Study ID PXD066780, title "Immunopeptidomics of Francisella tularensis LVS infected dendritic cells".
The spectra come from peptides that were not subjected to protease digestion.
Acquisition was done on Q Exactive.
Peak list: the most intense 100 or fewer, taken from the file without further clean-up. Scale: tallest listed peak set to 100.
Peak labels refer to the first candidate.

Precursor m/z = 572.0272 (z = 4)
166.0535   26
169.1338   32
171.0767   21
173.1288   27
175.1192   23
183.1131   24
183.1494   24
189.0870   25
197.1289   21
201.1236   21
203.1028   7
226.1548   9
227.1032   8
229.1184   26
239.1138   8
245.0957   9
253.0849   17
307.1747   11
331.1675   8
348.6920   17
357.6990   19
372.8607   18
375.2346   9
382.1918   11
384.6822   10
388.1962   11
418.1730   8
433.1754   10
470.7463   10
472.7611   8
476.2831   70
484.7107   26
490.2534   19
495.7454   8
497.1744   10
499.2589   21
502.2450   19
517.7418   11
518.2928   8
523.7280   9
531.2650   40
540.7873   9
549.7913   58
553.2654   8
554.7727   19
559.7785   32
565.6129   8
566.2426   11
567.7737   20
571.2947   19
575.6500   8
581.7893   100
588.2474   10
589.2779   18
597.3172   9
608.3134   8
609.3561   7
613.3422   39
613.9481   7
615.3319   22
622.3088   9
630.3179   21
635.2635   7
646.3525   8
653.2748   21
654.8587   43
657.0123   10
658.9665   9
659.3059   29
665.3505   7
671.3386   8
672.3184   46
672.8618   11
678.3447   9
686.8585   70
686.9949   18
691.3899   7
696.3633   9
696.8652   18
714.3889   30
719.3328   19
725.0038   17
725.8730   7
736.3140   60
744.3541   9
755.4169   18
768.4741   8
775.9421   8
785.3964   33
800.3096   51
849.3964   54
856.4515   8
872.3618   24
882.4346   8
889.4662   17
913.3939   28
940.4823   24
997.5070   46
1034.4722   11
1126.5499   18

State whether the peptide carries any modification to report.
Yes, report carbamidomethylation on C5.

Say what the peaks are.
m/z 175.12: y1
m/z 375.23: y3
m/z 476.28: y4
m/z 613.34: y5
m/z 307.17: y5^2
m/z 714.39: y6
m/z 357.70: y6^2
m/z 940.48: y8
m/z 470.75: y8^2
m/z 997.51: y9
m/z 499.26: y9^2
m/z 1126.55: y10
m/z 229.12: b2
m/z 348.69: y6-H2O^2
m/z 490.25: y9-H2O^2
m/z 554.77: y10-H2O^2
m/z 201.12: a2
m/z 553.27: internal VC[Carbamidomethyl]RH

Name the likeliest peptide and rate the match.
- LDTVC[Carbamidomethyl]RHNYEGPETHTSLR, probability 0.90